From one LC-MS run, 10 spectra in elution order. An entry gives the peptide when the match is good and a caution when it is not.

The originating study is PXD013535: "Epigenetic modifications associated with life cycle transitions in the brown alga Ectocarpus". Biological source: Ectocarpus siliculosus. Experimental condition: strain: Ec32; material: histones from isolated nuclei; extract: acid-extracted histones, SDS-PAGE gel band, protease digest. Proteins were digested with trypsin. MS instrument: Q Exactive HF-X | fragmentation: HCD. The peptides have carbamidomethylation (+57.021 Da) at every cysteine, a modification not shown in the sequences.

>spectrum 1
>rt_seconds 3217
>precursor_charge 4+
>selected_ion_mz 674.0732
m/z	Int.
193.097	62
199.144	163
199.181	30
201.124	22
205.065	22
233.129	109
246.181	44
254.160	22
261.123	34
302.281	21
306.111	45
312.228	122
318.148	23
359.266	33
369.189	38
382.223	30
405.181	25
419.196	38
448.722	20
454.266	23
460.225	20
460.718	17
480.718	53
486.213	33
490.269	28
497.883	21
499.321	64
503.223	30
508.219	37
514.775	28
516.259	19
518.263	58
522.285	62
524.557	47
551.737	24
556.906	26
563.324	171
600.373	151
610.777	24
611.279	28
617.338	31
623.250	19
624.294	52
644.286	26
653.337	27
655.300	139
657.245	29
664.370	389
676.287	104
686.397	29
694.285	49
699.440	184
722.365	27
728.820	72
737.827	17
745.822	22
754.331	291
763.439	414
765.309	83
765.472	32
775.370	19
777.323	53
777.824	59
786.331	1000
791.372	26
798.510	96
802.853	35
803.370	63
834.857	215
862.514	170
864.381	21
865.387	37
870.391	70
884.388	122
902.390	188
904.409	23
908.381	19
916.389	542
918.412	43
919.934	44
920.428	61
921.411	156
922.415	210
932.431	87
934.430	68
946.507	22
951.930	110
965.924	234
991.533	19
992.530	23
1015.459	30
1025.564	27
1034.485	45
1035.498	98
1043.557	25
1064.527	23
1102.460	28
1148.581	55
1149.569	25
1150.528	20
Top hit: GYFEDRRPSSNM(ox)DPYVVTGM(ox)IVK (0.90)
Formula: C117H181N31O38S2
Calculated monoisotopic mass: 2692.2625 Da
Mass error: +0.4 ppm
Matched intensity: 57%
Cleavages seen: 10 of 22
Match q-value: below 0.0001
Assigned peaks: 193.097: a2, 201.124: internal VT, 205.065: internal GM(ox), 233.129: internal PY-CO, 246.181: y2, 254.160: internal RP, 261.123: internal PY, 306.111: internal TGM(ox), 318.148: internal GM(ox)I, 359.266: y3, 382.223: y7^2, 405.181: internal VTGM(ox), 419.196: internal TGM(ox)I, 486.213: b12^3, 499.321: y5-CH4SO, 524.557: b13^3, 556.906: b14^3, 563.324: y5, 600.373: y6-CH4SO, 644.286: b16^3, 655.300: b11^2, 664.370: y6, 699.440: y7-CH4SO, 728.820: b12^2, 763.439: y7, 777.323: b13-H2O^2, 777.824: b13-NH3^2, 786.331: b13^2, 798.510: y8-CH4SO, 834.857: b14^2, 862.514: y8, 916.389: b15^2, 965.924: b16^2, 1015.459: b17^2, 1025.564: y9
Apparently also in the isolation window: VVLIGVAADSGCGK [z=2] - 199.144: b2, 312.228: b3, 508.219: y5, 623.250: y6, 694.285: y7, 921.411: y10

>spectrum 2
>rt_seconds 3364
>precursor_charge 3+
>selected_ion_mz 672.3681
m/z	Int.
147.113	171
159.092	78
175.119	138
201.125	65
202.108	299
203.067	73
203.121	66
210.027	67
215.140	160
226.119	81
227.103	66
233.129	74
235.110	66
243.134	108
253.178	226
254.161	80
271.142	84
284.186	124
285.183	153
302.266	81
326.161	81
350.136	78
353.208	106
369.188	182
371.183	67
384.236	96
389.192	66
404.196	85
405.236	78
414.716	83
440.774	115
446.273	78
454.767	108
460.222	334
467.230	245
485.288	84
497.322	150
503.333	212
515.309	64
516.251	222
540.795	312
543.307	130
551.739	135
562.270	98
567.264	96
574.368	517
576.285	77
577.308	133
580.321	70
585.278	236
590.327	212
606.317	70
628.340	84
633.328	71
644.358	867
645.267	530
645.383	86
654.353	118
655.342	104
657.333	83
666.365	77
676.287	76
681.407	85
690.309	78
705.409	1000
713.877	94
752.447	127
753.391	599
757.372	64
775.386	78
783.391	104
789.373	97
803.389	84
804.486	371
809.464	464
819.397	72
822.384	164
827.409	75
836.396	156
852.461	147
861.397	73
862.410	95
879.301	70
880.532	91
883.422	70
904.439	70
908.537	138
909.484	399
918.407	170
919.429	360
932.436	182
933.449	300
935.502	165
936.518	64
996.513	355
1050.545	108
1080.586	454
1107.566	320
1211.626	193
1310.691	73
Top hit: LNRLPSAGVGDMVMATVRK (0.99)
Formula: C85H151N27O25S2
Calculated monoisotopic mass: 2014.0816 Da
Mass error: +0.4 ppm
Matched intensity: 32%
Cleavages seen: 13 of 18
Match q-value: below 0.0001
Assigned peaks: 147.113: y1, 353.208: y6^2, 384.236: b3, 405.236: b8^2, 454.767: b9^2, 497.322: b4, 503.333: y4, 540.795: b11^2, 574.368: y5, 606.317: b12^2, 666.365: parent-H2O^3, 681.407: b6, 705.409: y6, 752.447: b7, 804.486: y7, 809.464: b8, 908.537: b9, 1050.545: y9, 1080.586: b11, 1107.566: y10, 1211.626: b12, 1310.691: b13

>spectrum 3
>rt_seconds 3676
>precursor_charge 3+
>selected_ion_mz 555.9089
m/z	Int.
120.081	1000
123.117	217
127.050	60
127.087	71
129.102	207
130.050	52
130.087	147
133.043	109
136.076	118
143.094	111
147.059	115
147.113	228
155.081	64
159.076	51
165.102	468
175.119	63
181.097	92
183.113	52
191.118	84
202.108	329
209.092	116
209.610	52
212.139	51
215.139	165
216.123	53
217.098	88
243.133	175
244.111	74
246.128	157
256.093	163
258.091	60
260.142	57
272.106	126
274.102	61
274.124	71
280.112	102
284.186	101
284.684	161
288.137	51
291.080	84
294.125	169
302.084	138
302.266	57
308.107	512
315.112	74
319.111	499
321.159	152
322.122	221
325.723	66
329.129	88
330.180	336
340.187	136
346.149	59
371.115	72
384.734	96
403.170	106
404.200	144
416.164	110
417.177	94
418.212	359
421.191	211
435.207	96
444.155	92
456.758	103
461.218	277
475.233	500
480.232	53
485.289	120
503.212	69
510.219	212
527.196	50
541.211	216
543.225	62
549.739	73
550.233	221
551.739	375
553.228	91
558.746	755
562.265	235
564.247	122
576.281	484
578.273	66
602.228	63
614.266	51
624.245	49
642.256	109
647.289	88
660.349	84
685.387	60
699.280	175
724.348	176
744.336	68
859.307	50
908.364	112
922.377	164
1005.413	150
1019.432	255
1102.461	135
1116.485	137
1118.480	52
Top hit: no peptide assigned

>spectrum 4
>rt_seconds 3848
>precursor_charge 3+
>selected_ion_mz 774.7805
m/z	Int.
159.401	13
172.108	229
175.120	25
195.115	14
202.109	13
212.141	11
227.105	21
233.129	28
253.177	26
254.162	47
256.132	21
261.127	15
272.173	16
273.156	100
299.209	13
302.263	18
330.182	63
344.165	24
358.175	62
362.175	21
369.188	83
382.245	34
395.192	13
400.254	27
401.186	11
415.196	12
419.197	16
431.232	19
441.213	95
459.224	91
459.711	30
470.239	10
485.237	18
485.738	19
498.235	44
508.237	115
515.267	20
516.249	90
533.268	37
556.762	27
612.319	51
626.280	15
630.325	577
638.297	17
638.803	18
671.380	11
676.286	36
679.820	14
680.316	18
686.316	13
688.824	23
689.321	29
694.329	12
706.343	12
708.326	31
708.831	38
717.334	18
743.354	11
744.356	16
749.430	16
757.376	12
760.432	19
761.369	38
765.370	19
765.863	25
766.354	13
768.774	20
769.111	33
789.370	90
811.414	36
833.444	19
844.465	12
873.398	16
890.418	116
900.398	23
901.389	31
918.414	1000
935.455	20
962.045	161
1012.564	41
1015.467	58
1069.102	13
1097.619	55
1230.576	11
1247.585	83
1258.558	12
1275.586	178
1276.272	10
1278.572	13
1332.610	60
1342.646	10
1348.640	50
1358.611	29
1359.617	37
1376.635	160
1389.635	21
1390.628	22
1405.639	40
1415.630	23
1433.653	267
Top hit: KGLTPSQIGVILRDSNGIAQVR (0.90)
Formula: C100H176N32O31
Calculated monoisotopic mass: 2321.3179 Da
Mass error: +0.8 ppm
Matched intensity: 8%
Cleavages seen: 8 of 21
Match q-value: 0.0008
Assigned peaks: 175.120: y1, 299.209: b3, 382.245: b4-H2O, 400.254: b4, 671.380: y12^2, 749.430: y14^2, 768.774: parent-H2O^3, 769.111: parent-NH3^3, 844.465: y8, 962.045: y18^2, 1012.564: y19^2, 1069.102: y20^2, 1097.619: y21^2

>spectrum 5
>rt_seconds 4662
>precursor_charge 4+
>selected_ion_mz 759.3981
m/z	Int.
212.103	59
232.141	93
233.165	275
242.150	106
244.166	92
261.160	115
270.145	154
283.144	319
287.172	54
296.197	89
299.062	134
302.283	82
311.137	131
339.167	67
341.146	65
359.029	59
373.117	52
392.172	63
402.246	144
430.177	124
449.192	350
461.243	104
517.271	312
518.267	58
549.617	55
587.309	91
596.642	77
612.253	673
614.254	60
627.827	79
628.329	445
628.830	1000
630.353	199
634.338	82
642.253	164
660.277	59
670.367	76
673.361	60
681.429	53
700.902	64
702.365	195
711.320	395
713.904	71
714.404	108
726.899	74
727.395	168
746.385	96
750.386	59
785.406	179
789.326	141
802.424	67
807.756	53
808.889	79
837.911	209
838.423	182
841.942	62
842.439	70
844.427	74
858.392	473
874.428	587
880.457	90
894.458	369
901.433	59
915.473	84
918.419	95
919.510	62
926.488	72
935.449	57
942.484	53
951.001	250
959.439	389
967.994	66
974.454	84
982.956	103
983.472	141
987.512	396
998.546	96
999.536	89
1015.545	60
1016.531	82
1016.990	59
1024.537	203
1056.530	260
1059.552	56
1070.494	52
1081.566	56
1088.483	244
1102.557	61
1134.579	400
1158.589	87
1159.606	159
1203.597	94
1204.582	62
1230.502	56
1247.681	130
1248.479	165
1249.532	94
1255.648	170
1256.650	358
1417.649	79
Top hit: VRDLFDK(me)AKENSPCIIFIDEIDAVGR (0.45); VRDLFDKAK(me)ENSPCIIFIDEIDAVGR (0.45)
The fragments leave the site open.
Assigned peaks for the leading candidate: 232.141: y2, 402.246: y4, 517.271: y5, 596.642: b15^3, 630.353: y6, 634.338: b16^3, 746.385: b6, 837.911: b14^2, 844.427: y15-NH3^2, 874.428: y8, 894.458: b15^2, 942.484: b16-NH3^2, 951.001: b16^2, 987.512: y9, 1024.537: b17^2, 1134.579: y10

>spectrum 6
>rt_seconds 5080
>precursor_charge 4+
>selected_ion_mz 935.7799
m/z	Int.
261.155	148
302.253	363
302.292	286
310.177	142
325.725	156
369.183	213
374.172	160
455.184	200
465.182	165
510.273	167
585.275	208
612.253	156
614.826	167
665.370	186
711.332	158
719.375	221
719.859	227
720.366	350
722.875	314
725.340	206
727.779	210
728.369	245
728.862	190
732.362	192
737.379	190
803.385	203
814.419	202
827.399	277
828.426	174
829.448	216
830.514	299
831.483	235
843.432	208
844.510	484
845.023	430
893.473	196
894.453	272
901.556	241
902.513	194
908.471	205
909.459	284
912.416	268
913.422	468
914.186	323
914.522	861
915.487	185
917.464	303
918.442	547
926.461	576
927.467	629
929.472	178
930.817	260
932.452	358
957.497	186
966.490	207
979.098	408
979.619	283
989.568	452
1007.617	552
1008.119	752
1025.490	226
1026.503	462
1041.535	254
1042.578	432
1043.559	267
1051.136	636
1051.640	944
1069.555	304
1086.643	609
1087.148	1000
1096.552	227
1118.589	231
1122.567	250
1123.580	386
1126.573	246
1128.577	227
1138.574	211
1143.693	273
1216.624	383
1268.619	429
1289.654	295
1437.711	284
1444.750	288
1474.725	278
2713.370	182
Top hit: NDEELNKLLGEVTIASGGVLPNIHAVLLPKKSSVGK (0.90)
Formula: C166H283N45O52
Calculated monoisotopic mass: 3739.0884 Da
Mass error: +0.6 ppm
Matched intensity: 30%
Cleavages seen: 9 of 35
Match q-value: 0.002
Assigned peaks: 719.375: b13-H2O^2, 719.859: b13-NH3^2, 720.366: b13-NH3^2 M+1, 728.369: b13^2, 830.514: y8, 844.510: y16^2, 979.098: y19^2, 1007.617: y20^2, 1008.119: y20^2 M+1, 1051.136: y21^2, 1051.640: y21^2 M+1, 1069.555: b9, 1086.643: y22^2, 1087.148: y22^2 M+1, 1123.580: b22-H2O^2, 1126.573: b10, 1437.711: b13-H2O

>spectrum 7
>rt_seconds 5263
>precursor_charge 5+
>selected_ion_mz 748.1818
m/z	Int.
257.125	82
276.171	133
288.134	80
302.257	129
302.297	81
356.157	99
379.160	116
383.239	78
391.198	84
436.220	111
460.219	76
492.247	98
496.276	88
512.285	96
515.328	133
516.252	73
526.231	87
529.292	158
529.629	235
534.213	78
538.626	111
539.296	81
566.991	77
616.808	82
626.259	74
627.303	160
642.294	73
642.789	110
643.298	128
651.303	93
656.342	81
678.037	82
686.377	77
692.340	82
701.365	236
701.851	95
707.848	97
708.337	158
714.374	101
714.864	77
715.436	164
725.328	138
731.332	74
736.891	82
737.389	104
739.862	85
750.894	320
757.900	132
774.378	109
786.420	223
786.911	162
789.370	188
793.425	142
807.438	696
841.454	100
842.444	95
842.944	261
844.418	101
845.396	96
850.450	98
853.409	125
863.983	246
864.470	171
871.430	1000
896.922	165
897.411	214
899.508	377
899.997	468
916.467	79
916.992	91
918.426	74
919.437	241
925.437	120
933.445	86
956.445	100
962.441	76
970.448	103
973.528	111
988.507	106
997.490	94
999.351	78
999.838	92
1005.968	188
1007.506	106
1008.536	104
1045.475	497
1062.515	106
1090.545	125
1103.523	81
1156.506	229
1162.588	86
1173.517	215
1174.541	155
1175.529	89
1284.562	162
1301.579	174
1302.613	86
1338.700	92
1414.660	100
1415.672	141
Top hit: FKDLGEEHFKGLVLIAFSQYLQQCPFD(me)EHVK (0.45); FKDLGEEHFKGLVLIAFSQYLQQCPFDEHVK(me) (0.45)
The fragments leave the site open.
Assigned peaks for the leading candidate: 276.171: b2, 379.160: internal SQY, 383.239: y3, 391.198: b3, 492.247: internal SQYL, 512.285: y4, 526.231: internal FSQY, 538.626: b14^3, 642.294: y10-H2O^2, 642.789: y10-NH3^2, 651.303: y10^2, 678.037: b18^3, 701.365: b12^2, 707.848: y11^2, 750.894: b13^2, 789.370: y12^2, 807.438: b14^2, 853.409: y13^2, 863.983: b15^2, 896.922: y14^2, 899.508: b16^2, 956.445: b8, 970.448: y15^2, 1005.968: y16^2, 1045.475: y8, 1062.515: y17^2, 1103.523: b9, 1156.506: y9-NH3, 1173.517: y9, 1284.562: y10-NH3, 1301.579: y10, 1414.660: y11, 1415.672: y11 M+1

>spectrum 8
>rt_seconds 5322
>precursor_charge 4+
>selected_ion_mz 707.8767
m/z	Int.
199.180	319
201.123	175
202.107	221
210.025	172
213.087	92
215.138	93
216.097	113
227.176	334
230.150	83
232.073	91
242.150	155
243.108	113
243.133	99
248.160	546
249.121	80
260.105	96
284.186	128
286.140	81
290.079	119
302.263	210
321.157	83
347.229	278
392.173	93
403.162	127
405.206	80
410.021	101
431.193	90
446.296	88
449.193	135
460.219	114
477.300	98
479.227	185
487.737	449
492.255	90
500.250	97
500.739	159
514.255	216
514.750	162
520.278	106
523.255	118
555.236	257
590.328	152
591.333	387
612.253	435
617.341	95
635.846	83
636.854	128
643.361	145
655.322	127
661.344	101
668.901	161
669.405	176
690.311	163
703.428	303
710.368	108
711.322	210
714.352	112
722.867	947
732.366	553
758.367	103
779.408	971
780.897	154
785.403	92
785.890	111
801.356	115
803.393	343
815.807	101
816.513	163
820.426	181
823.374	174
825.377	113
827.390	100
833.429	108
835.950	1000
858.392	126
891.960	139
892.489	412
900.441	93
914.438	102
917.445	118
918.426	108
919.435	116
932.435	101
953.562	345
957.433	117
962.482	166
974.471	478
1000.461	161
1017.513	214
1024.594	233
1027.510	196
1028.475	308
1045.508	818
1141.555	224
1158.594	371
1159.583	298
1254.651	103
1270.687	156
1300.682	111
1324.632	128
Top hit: FREIADANGALLLCD(me)MAHISGLVVTK (0.60)
Assigned peaks: 199.180: internal LL-CO, 201.123: internal IS, 215.138: y4-NH3^2, 227.176: internal LL, 230.150: y2-H2O, 242.150: internal GAL, 243.108: internal ANG, 243.133: internal EI, 248.160: y2, 290.079: internal CD(me), 347.229: y3, 403.162: internal LCD(me), 446.296: y4, 477.300: y9^2, 479.227: b9-NH3^2, 487.737: b9^2, 514.255: b10-H2O^2, 514.750: b10-NH3^2, 523.255: b10^2, 617.341: b5, 703.428: y7, 714.352: b6-H2O, 722.867: y13^2, 732.366: b6, 779.408: y14^2, 785.403: b7-H2O, 803.393: b7, 816.513: y8, 835.950: y15^2, 892.489: y16^2, 917.445: b8, 953.562: y9, 957.433: b9-NH3, 974.471: b9, 1017.513: a10, 1027.510: b10-H2O, 1028.475: b10-NH3, 1045.508: b10, 1141.555: b11-NH3, 1158.594: b11, 1254.651: b12-NH3

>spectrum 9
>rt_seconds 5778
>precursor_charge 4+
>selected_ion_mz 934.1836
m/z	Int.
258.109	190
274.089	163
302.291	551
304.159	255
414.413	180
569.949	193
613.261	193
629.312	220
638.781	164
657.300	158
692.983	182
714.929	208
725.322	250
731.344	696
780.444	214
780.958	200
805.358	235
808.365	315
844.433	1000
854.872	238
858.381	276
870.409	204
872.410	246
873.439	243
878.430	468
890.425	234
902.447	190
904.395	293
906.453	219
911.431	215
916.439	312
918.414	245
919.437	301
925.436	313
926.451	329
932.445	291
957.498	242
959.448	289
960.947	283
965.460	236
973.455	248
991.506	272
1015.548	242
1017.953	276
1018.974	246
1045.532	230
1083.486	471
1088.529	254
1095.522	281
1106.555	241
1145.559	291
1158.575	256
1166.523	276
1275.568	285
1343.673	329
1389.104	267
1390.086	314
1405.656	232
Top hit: M(ox)RIEGQILGFDEYMNLVLDEAEEVDM(ox)KNDER (0.90)
Formula: C157H249N41O58S3
Calculated monoisotopic mass: 3732.6957 Da
Mass error: +2.6 ppm
Matched intensity: 29%
Cleavages seen: 12 of 30
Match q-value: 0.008
Assigned peaks: 258.109: y4-H2O^2, 304.159: y2, 731.344: b6, 808.365: y6, 844.433: b7, 854.872: y14^2, 858.381: y21^3, 904.395: y15^2, 960.947: y16^2, 1017.953: y17^2, 1083.486: y18^2, 1389.104: y23^2, 1405.656: b12

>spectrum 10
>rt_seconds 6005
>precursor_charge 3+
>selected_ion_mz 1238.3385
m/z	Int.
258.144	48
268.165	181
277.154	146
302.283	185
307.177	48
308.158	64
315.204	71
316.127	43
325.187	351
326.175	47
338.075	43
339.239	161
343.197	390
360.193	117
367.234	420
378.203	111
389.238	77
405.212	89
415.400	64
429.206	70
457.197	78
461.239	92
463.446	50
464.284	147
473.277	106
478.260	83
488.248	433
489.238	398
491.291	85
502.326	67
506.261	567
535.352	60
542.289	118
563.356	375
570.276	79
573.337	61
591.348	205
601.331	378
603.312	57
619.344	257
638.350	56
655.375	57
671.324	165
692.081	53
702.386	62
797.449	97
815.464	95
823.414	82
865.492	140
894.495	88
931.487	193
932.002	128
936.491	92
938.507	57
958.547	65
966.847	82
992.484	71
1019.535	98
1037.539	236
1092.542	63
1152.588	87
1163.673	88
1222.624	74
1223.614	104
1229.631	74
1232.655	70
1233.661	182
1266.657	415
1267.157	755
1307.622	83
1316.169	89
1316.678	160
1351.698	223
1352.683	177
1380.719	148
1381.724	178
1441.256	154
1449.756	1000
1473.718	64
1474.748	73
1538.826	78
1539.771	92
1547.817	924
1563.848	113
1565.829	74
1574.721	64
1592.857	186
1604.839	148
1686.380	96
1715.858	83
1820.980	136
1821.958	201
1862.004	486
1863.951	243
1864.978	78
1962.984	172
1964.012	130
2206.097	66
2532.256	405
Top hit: QTIYLPVPGLVPTEELTPGDLVGTNKDSYLILEK (0.90)
Formula: C170H274N38O54
Calculated monoisotopic mass: 3711.9863 Da
Mass error: +2.0 ppm
Matched intensity: 63%
Cleavages seen: 11 of 33
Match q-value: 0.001
Assigned peaks: 258.144: y2-H2O, 268.165: internal PGL, 277.154: internal IY, 315.204: a3, 325.187: b3-H2O, 326.175: b3-NH3, 343.197: b3, 360.193: internal TIY-H2O, 367.234: internal VPGL, 378.203: internal TIY, 389.238: y3, 464.284: internal PVPGL, 473.277: internal YLPV, 488.248: b4-H2O, 489.238: b4-NH3, 502.326: y4, 506.261: b4, 563.356: internal PVPGLV, 570.276: internal PTEEL, 591.348: a5, 601.331: b5-H2O, 619.344: b5, 671.324: internal PTEELT, 797.449: b7-H2O, 815.464: b7, 865.492: y7, 894.495: b8-H2O, 931.487: y17^2, 1163.673: b11-H2O, 1232.655: parent-NH3^3, 1266.657: y23^2, 1267.157: y23^2 M+1, 1316.169: y24^2, 1316.678: y24^2 M+1, 1380.719: y12, 1381.724: y12 M+1, 1441.256: y27-NH3^2, 1449.756: y27^2, 1538.826: y29-H2O^2, 1547.817: y29^2, 1862.004: y17